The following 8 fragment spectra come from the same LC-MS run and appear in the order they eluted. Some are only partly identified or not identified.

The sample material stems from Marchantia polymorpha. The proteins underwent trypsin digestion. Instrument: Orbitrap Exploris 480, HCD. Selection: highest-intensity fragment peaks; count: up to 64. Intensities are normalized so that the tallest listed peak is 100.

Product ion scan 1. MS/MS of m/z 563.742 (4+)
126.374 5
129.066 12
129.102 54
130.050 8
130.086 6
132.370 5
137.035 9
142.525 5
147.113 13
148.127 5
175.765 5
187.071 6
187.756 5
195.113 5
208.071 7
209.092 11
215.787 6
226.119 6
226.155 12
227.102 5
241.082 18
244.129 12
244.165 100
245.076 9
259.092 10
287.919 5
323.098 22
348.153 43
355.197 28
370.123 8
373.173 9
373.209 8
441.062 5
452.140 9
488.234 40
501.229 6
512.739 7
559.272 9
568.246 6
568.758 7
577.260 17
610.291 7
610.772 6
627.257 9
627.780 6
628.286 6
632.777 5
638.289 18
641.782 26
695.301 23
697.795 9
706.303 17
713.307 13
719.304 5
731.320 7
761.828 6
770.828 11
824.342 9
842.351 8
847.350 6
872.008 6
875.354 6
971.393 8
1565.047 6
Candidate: DKEQHKEEEEEE[Dehydrated]NGADEPK, 70%; alternatively DKEQHKEEEEE[Dehydrated]ENGADEPK, 5%; alternatively something unlisted, 25%
The site of the modification is ambiguous.
Peak identities under the best match: {"244.17": "y2", "129.10": "y1-H2O", "488.23": "y4", "355.20": "y3-H2O", "641.78": "b10²⁺", "241.08": "int(EE[Dehydrated])", "638.29": "b5", "706.30": "b11²⁺", "577.26": "b9²⁺", "147.11": "y1", "713.31": "y7-NH3", "129.07": "int(GA)", "226.16": "y2-H2O", "244.13": "b2", "259.09": "int(EE)", "627.26": "b16³⁺", "824.34": "y8-NH3", "373.17": "b3", "697.80": "b11-NH3²⁺", "559.27": "y5", "245.08": "int(DE)", "373.21": "y3", "370.12": "int(EEE[Dehydrated])", "512.74": "b8²⁺", "610.29": "a5", "847.35": "b14²⁺", "226.12": "b2-H2O", "187.07": "int(AD)", "501.23": "b4", "130.09": "y1-NH3", "227.10": "b2-NH3", "632.78": "b10-H2O²⁺"}

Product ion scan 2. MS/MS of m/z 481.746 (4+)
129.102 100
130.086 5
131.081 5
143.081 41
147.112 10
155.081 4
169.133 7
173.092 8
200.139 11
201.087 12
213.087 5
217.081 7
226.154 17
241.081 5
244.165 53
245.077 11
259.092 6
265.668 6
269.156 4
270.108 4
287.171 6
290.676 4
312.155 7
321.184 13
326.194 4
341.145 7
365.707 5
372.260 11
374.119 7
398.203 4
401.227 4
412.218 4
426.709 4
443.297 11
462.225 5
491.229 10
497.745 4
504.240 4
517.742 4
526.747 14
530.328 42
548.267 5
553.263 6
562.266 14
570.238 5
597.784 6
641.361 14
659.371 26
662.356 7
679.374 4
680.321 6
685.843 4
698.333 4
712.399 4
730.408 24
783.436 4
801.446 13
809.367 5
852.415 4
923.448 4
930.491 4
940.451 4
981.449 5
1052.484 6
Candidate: AAAT[Dehydrated]EKPVDEEAAESAKPK, 50%; alternatively AAATE[Dehydrated]KPVDEEAAESAKPK, 30%; alternatively something unlisted, 20%
The site of the modification is ambiguous.
Peak identities under the best match: {"129.10": "y1-H2O", "244.17": "y2", "530.33": "y5", "143.08": "b2", "659.37": "y6", "730.41": "y7", "226.15": "y2-H2O", "641.36": "y6-H2O", "562.27": "b11²⁺", "801.45": "y8", "321.18": "y6-H2O²⁺", "201.09": "int(EA)", "372.26": "y3", "200.14": "int(AK)", "443.30": "y4", "245.08": "int(DE)", "147.11": "y1", "173.09": "int(EA-CO)", "217.08": "int(ES)", "374.12": "int(DEE)", "312.16": "int(PVD)", "597.78": "b12²⁺", "287.17": "int(SAK)", "265.67": "y5²⁺", "553.26": "b11-H2O²⁺", "259.09": "int(EE)", "213.09": "int(T[Dehydrated]E)", "365.71": "y7²⁺", "570.24": "int(PVDEE)", "241.08": "int(EE-H2O)", "130.09": "y1-NH3", "930.49": "y9", "685.84": "y13²⁺", "155.08": "int(AT[Dehydrated])", "497.75": "b10²⁺", "783.44": "y8-H2O", "712.40": "y7-H2O", "401.23": "y8²⁺", "412.22": "int(AT[Dehydrated]EK)"}

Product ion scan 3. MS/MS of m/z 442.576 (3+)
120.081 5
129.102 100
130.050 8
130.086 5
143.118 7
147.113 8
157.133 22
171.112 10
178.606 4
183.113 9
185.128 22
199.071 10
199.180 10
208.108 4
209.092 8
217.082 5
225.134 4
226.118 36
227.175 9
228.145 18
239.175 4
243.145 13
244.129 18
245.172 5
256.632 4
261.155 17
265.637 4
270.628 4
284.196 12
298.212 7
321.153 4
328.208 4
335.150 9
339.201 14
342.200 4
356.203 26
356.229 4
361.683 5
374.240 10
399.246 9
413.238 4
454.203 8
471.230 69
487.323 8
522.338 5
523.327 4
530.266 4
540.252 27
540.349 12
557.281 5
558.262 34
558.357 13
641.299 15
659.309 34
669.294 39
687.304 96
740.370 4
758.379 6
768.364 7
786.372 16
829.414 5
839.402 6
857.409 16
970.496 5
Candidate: no reliable match

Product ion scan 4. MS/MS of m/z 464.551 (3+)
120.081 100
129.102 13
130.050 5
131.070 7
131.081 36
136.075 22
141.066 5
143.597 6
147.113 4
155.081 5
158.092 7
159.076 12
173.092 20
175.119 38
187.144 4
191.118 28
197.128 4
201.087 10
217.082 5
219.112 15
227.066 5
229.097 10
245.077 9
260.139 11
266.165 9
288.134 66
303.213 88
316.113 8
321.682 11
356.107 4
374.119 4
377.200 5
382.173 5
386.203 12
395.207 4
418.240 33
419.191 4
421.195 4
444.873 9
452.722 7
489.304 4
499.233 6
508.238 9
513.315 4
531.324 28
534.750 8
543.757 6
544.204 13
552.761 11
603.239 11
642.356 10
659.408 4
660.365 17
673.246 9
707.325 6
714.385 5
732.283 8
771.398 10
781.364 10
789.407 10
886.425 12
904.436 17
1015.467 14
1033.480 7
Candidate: SAFAE[Dehydrated]DEELDKR, 70%; alternatively S[Dehydrated]AFAEDEELDKR, 10%; alternatively something unlisted, 20%
The site of the modification is ambiguous.
Peak identities under the best match: {"120.08": "F immonium", "303.21": "y2", "288.13": "b3-H2O", "175.12": "y1", "131.08": "a2", "418.24": "y3", "531.32": "y4", "191.12": "int(AF-CO)", "660.37": "y5", "904.44": "y7", "219.11": "int(AF)", "1015.47": "y8", "886.43": "y7-H2O", "159.08": "b2", "386.20": "y6-H2O²⁺", "603.24": "b6", "321.68": "y5-H2O²⁺", "789.41": "y6", "642.36": "y5-H2O", "771.40": "y6-H2O", "508.24": "y8²⁺", "245.08": "int(DE)", "266.17": "y4²⁺", "534.75": "y9-H2O²⁺", "732.28": "b7", "452.72": "y7²⁺", "158.09": "y1-NH3", "143.60": "y2-NH3²⁺", "499.23": "y8-H2O²⁺", "543.76": "y9²⁺", "217.08": "int(DE-CO)", "227.07": "int(E[Dehydrated]D)", "141.07": "b2-H2O", "374.12": "int(DEE)", "356.11": "int(E[Dehydrated]DE)", "513.32": "y4-H2O", "395.21": "y6²⁺"}

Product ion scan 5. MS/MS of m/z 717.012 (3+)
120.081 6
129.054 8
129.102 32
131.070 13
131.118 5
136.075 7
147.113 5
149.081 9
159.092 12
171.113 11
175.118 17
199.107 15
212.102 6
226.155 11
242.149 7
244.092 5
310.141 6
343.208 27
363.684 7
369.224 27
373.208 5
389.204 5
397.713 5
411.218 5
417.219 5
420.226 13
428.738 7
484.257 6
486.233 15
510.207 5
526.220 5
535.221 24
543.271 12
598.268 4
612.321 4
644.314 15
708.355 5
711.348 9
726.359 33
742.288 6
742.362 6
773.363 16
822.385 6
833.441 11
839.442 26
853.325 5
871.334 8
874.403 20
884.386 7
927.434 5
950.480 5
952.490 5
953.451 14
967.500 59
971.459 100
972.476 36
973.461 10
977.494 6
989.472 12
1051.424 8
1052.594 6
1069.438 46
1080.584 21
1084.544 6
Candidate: KPPGTMNLQIPTETMS[Phospho]PAR, 99%
Order taken from the database: K1-P2, P3-M6, P11-T12, T14-M15, P17-A18
Peak identities: {"971.46": "y9-H3PO4", "967.50": "b9", "1069.44": "y9", "726.36": "b7", "343.21": "y3", "839.44": "b8", "535.22": "y9²⁺", "1080.58": "b10", "874.40": "y8-H3PO4", "175.12": "y1", "773.36": "y7-H3PO4", "486.23": "y9-H3PO4²⁺", "644.31": "y6-H3PO4", "199.11": "int(PT)", "420.23": "b8²⁺", "543.27": "y5-H3PO4", "226.16": "b2", "171.11": "int(PT-CO)", "871.33": "y7", "1051.42": "y9-H2O", "363.68": "b7²⁺", "242.15": "int(LQ)", "1052.59": "a10", "742.29": "y6", "484.26": "b9²⁺", "1084.54": "y10-H3PO4", "950.48": "b9-NH3", "510.21": "y4", "853.33": "y7-H2O", "526.22": "y9-H2O²⁺", "411.22": "b8-H2O²⁺", "708.36": "b7-H2O", "612.32": "b6", "598.27": "int(PPGTMN)"}

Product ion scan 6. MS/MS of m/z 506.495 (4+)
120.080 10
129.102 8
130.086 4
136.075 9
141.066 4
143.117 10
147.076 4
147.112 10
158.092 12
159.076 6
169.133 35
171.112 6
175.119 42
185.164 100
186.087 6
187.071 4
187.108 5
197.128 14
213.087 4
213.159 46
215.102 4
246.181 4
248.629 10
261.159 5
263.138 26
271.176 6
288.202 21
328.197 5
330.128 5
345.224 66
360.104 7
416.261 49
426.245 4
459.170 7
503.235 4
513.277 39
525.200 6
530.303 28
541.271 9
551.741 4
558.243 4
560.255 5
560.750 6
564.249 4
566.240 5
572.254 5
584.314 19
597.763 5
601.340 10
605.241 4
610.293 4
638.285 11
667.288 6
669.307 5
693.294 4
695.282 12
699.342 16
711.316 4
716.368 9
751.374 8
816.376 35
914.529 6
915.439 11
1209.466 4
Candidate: VIVDDEITNGGGLDANAGLR plus an aluminium ion in place of three protons (+23.958 Da), site not determined, 90%
Peak identities: {"185.16": "a2", "345.22": "y3", "416.26": "y4", "213.16": "b2", "175.12": "y1", "513.28": "y5-NH3", "530.30": "y5", "288.20": "y2", "584.31": "y6-NH3", "699.34": "y7-NH3", "158.09": "y1-NH3", "695.28": "b6", "143.12": "int(GL-CO)", "601.34": "y6", "716.37": "y7", "159.08": "int(DA-CO)", "667.29": "a6", "171.11": "int(GL)", "186.09": "int(AN)", "271.18": "y2-NH3", "566.24": "b5", "328.20": "y3-NH3", "187.07": "int(DA)"}

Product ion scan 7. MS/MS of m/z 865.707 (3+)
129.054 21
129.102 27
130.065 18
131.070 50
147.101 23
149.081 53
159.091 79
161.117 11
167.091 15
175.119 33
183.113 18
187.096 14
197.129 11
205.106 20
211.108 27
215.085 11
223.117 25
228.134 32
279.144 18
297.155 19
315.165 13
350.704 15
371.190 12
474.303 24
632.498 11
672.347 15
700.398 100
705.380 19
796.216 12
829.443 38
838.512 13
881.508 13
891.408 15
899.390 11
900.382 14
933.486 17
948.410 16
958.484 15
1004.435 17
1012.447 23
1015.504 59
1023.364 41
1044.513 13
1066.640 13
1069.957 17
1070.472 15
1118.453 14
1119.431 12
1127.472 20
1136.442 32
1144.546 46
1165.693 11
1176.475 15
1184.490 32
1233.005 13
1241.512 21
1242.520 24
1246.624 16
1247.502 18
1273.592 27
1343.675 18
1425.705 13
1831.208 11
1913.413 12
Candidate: LNNDDQDADLWEEGEEPETVVR with a sodium ion in place of a proton (+21.982 Da); the site is not settled, 90%
Peak identities: {"700.40": "y6", "159.09": "W immonium", "1015.50": "y9", "1144.55": "y10", "1023.36": "b9", "829.44": "y7", "175.12": "y1", "1136.44": "b10", "228.13": "b2", "1184.49": "y20²⁺", "1273.59": "y11", "211.11": "b2-NH3", "474.30": "y4", "1012.45": "y17²⁺", "1241.51": "y21²⁺", "1127.47": "y19²⁺", "1069.96": "y18²⁺", "948.41": "y16²⁺", "350.70": "y6²⁺", "958.48": "y8", "1233.01": "y21-NH3²⁺", "1119.43": "b10-NH3"}

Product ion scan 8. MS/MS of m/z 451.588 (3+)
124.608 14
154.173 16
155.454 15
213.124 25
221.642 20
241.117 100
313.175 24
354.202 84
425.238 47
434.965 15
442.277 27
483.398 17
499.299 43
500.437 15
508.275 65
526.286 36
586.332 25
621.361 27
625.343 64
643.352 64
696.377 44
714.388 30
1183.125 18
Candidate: [Delta:H(2)C(2)]-VDLATIAGSGPLGR, 90%
Order taken from the database: V1-D2, P11-R14
Peak identities: {"241.12": "b2", "354.20": "b3", "508.28": "b5-H2O", "625.34": "y7-H2O", "643.35": "y7", "425.24": "b4", "696.38": "y8-H2O", "499.30": "y5", "526.29": "b5", "714.39": "y8", "621.36": "b6-H2O", "442.28": "y4", "586.33": "y6", "213.12": "a2", "313.18": "y7-H2O²⁺", "221.64": "y4²⁺"}